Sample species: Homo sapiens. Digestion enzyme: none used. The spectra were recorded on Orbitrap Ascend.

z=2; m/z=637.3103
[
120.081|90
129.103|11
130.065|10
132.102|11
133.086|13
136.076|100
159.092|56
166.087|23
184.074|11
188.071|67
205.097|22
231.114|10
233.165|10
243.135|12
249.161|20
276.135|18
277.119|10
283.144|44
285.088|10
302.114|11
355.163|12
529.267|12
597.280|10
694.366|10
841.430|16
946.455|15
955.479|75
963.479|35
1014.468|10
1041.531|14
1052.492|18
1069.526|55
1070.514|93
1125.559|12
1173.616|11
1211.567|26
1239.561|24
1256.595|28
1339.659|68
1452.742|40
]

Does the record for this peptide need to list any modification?
No, none to report.

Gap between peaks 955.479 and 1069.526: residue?
Subtraction gives 114.047, which matches the residue mass of asparagine (N) (114.043).

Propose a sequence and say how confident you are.
FYLRNFNNW, confident

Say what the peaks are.
y1 = 205.097 | y7 = 963.479 | b5 = 694.366 | b6 = 841.430 | b7 = 955.479 | b8 = 1069.526 | y2-NH3 = 302.114 | y7-NH3 = 946.455 | b8-NH3 = 1052.492 | a2 = 283.144 | a8 = 1041.531 | imm F = 120.081 | imm Y = 136.076 | imm W = 159.092

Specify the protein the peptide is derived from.
mRNA cap guanine-N(7) methyltransferase (RNMT, O43148), residues 170 to 178.

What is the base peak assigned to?
That's imm Y at m/z 136.076, in other words the immonium ion of tyrosine.

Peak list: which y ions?
y1 and y7.